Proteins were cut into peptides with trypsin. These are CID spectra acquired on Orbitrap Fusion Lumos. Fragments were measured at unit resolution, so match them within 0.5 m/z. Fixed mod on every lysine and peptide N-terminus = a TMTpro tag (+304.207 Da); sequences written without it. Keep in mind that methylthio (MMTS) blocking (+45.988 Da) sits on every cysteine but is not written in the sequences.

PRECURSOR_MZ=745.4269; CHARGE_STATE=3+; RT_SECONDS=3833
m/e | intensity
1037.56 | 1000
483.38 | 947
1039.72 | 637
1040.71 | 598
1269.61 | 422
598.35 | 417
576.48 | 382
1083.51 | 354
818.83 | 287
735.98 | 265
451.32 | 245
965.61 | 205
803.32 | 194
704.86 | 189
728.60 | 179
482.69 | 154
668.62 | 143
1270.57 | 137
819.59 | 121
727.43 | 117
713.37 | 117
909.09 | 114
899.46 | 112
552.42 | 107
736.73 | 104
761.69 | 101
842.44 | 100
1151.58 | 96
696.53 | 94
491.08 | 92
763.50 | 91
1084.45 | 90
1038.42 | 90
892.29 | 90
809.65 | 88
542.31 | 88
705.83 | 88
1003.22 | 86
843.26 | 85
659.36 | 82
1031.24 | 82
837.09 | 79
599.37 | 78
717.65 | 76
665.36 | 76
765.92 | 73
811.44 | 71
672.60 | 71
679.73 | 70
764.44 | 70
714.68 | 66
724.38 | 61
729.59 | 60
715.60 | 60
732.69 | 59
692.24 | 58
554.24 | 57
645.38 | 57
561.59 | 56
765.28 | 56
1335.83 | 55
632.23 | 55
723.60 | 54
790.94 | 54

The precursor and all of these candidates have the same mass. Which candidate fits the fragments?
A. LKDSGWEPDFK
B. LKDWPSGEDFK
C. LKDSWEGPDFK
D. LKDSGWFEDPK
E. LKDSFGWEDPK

B (LKDWPSGEDFK).

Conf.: 0.99
Annotated peaks:
| m/z | ion |
|---|---|
| 451.32 | y1 |
| 483.38 | b3++ |
| 542.31 | y7++ |
| 576.48 | b4++ |
| 598.35 | y2 |
| 599.37 | y2 isotope |
| 659.36 | b6-H2O++ |
| 668.62 | b6++ |
| 713.37 | y3 |
| 761.69 | b8++ |
| 818.83 | b9++ |
| 842.44 | y4 |
| 899.46 | y5 |
| 909.09 | y10++ |
| 965.61 | b3 |
| 1083.51 | y7 |
| 1084.45 | y7 isotope |
| 1151.58 | b4 |
| 1269.61 | y8 |
| 1270.57 | y8 isotope |
| 1335.83 | b6 |